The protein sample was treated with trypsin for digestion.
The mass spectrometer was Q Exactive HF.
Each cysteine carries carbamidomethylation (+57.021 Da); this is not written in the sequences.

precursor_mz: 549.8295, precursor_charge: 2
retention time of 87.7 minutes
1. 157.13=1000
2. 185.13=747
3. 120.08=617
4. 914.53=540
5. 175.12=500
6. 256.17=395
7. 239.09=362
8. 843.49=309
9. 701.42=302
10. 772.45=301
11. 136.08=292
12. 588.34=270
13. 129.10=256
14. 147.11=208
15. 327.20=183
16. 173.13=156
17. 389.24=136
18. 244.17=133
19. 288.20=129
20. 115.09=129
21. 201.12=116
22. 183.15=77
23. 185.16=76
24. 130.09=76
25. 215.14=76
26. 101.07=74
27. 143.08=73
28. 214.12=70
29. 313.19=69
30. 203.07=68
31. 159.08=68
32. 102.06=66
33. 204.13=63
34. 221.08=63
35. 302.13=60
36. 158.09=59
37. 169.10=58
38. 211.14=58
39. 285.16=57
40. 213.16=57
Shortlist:
1. ALAAALAQIEK (99%)
Modified residues: none; Molecular formula: C49H87N13O15; Calculated mass: 1097.6445 Da; Error: -0.0 ppm; Backbone bonds with an ion: 7 of 10; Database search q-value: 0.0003
Labelled peaks: 101.07: imm(Q); 102.06: imm(E); 115.09: internal AA-28; 129.10: y1-18; 130.09: y1-17; 143.08: internal AA; 147.11: y1; 157.13: a2; 185.13: b2; 214.12: internal AAA; 256.17: b3; 313.19: internal LAQ; 327.20: b4; 389.24: y3; 588.34: y5; 701.42: y6; 772.45: y7; 843.49: y8; 914.53: y9